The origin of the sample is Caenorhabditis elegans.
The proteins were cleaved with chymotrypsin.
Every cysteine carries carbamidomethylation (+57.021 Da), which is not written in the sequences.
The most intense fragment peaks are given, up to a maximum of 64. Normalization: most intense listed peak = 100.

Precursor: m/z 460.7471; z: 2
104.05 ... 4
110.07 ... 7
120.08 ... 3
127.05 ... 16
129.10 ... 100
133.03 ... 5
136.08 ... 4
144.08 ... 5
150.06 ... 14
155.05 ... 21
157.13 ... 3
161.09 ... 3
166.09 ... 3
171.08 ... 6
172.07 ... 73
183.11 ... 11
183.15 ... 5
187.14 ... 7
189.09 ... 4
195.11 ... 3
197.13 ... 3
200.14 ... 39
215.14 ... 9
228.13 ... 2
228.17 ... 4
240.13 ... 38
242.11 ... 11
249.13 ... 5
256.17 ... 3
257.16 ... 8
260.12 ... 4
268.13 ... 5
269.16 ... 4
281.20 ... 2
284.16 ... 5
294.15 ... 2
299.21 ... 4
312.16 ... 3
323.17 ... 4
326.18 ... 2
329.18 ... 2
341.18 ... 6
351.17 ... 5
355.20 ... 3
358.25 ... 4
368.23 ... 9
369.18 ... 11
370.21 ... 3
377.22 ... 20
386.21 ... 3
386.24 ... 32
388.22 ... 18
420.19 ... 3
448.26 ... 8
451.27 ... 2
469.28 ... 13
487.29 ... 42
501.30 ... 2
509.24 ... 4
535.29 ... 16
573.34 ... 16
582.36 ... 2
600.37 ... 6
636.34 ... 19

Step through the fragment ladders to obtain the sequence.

The neutral mass of the precursor (m/z 460.7471, 2+) is 919.480 Da.

The y ions, taken from the C-terminus, build up from water plus a proton (19.018):
y1 150.06: +131.04 = M
y2 249.13: +99.07 = V
y3 377.22: +128.09 = K
y4 448.26: +71.04 = A
y5 535.29: +87.03 = S
y6 636.34: +101.05 = T
The last y ion falls 284.15 short of MH+, which corresponds to a gap that may be F + H, or Q + R (this step gives no order)

b ions, from the N-terminus, starting at a proton (1.007):
b2 172.07: +171.06 = a gap that may be G + N (this step gives no order)
b4 386.21: +214.14 = a gap that may be L/I + T (this step gives no order)

b 172.07 plus y 636.34 differs from the neutral mass plus two protons by 113.08 = L/I

These steps get as far as [171.06]LTSAKVM, leaving the gaps open. L is written for L/I.

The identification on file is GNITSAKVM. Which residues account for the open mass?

GN weighs 171.064, for the gap of 171.06.
The peptide's calculated mass is 919.480 Da.

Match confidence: 0.99
Explained peaks:
y(1) +M: 150.06
y(2) +V: 249.13
y(3) +K: 377.22
y(4) +A: 448.26
y(5) +S: 535.29
y(6) +T: 636.34
b(2) +GN: 172.07
b(4) +IT: 386.21
b(2)-NH3: 155.05
b(3)-NH3: 268.13
b(4)-NH3: 369.18
a(2): 144.08
a(3): 257.16
int. TSA-H2O: 242.11
int. TSA: 260.12
int. AKV: 299.21
int. NIT: 329.18
int. SAKV: 386.24
int. TSAK: 388.22
Imm-M: 104.05